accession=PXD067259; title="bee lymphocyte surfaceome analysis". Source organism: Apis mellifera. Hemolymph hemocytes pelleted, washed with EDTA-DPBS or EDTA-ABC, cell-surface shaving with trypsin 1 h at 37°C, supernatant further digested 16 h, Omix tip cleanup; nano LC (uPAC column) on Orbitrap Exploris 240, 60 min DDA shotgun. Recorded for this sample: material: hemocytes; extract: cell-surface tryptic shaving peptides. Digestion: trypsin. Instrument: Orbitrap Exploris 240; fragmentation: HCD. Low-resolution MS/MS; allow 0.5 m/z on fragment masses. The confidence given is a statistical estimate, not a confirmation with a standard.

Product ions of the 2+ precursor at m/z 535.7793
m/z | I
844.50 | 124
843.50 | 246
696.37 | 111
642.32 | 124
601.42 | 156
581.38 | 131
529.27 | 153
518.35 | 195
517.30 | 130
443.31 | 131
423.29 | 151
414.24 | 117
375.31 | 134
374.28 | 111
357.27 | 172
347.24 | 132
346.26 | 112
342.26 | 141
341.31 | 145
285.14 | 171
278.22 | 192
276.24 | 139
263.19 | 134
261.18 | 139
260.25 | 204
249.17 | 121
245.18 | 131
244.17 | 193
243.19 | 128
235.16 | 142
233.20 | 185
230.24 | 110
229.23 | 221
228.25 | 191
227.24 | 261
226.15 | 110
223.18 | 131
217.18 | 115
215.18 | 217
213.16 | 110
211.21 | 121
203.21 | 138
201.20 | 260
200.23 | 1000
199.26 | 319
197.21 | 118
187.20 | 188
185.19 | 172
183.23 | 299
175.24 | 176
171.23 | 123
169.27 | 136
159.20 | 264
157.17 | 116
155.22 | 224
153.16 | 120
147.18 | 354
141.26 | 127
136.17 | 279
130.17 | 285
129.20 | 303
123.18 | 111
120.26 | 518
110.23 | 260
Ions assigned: 200.23 a2 | 120.26 immonium F | 147.18 y1 | 129.20 y1-18 | 843.50 y7 | 260.25 y2 | 357.27 b3-18 | 375.31 b3 | 347.24 y3 or a3 | 581.38 y5 | 243.19 y2-17 | 844.50 y7 13C | 211.21 b2-17 | 696.37 y6
First choice: NIFDFSSIK (99%)
Formula: C50H75N11O15
Monoisotopic mass: 1069.5444 Da
Share of listed intensity explained: 30%
Bonds covered: 5 of 8
Species: Apis mellifera
Measured neutral mass: 1069.544 Da
Order not fixed by the main ion series: N1-I2, F5-S7